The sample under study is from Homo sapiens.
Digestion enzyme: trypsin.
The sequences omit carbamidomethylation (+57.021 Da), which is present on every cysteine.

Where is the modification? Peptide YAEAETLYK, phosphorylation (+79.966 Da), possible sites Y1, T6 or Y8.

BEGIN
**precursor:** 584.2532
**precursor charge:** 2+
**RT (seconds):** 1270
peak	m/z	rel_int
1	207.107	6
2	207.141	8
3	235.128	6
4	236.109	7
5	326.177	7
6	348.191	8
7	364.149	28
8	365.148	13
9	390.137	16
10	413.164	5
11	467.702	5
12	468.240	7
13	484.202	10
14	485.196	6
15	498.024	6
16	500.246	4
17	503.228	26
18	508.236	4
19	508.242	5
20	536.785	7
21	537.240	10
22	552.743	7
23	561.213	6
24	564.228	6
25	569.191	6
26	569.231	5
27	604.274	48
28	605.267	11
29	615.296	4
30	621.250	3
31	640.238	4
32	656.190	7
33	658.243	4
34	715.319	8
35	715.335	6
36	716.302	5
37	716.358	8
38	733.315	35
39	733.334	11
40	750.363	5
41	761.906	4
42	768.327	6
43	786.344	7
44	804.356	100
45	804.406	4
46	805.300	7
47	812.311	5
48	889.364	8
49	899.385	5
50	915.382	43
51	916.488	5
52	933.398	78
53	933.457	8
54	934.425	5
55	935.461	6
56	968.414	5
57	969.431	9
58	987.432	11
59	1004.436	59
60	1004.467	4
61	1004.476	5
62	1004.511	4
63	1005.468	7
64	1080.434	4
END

Take y2 at 390.137 and y3 at 503.228: this evidence fits Y8 and not T6. y6 at 804.356, y7 at 933.398 and y8 at 1004.436: consistent with Y8, not with Y1. The modification resides on Y8; written in full, YAEAETLY(+79.97)K.

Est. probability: 99%
Fragment assignments:
804.356	y6
933.398	y7
1004.436	y8
604.274	y4
915.382	y7-H2O
733.315	y5
364.149	b3
503.228	y3
390.137	y2
715.319	y5-H2O
786.344	y6-H2O
564.228	b5
716.302	y5-NH3